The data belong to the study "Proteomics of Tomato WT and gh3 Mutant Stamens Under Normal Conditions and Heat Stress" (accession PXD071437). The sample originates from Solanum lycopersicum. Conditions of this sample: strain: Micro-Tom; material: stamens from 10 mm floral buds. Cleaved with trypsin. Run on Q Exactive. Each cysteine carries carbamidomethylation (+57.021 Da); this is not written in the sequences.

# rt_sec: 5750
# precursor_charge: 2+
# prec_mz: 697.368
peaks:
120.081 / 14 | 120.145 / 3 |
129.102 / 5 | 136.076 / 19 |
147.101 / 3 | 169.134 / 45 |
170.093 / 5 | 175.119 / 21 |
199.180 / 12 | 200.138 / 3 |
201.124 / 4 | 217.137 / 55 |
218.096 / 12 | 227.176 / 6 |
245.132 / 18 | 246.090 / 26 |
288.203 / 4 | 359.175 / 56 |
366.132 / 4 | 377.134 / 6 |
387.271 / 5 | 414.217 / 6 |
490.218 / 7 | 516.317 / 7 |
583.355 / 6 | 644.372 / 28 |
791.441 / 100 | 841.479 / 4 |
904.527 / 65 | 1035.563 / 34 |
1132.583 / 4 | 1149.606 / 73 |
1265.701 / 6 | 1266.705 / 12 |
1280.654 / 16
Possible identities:
1) IMNMIFQEVLR [99%]
Modified residues: none
Theoretical neutral mass: 1392.7258 Da
Share of listed intensity explained: 79%
Protein match: Putative cytochrome P450 (Q9M4X2)
Species: Solanum lycopersicum
Ions assigned: 175.12 y1 | 288.20 y2 | 387.27 y3 | 516.32 y4 | 644.37 y5 | 791.44 y6 | 904.53 y7 | 1035.56 y8 | 1149.61 y9 | 1280.65 y10 | 245.13 b2 | 359.18 b3 | 490.22 b4 | 1132.58 y9-NH3 | 217.14 a2 | 218.10 internal-MN-CO | 246.09 internal-MN | 377.13 internal-MNM | 120.08 immonium F